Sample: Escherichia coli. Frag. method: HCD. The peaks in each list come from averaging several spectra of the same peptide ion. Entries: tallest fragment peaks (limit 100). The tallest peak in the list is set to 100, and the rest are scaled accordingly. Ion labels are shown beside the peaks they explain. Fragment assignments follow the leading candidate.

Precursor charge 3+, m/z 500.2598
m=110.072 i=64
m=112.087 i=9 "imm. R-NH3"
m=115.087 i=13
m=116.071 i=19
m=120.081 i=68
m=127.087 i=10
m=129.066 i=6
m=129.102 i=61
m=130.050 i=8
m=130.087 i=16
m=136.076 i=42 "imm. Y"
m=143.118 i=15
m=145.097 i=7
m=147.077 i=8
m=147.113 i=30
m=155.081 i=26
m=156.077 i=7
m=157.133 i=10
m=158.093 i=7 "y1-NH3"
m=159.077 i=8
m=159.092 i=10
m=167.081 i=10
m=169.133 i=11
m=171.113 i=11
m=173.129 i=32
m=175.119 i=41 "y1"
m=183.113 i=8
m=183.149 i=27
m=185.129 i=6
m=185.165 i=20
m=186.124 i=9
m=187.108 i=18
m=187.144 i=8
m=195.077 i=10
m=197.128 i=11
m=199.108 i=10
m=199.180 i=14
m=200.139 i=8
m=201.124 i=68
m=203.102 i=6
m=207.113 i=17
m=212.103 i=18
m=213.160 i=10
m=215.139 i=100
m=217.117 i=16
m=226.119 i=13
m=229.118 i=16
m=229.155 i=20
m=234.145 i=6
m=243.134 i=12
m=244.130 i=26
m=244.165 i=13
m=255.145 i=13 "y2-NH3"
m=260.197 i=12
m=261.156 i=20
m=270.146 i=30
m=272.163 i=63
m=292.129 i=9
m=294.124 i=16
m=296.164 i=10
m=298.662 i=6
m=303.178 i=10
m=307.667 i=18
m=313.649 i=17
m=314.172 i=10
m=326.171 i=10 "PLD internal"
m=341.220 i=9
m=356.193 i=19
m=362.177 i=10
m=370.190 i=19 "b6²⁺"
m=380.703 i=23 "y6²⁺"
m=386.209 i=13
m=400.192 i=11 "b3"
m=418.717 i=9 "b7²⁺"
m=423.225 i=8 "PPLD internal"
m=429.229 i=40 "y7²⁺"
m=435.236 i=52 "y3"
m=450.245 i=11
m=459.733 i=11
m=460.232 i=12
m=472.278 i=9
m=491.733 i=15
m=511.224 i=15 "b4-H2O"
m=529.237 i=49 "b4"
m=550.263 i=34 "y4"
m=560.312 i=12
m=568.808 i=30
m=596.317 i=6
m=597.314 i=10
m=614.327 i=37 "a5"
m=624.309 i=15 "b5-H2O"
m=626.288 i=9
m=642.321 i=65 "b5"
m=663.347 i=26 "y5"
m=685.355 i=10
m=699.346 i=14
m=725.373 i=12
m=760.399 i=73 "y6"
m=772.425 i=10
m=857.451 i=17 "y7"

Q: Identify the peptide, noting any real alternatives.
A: ENREIPPLDYPR
Reliability: 99%

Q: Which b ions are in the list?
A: b3, b4, b5, b6 and b7.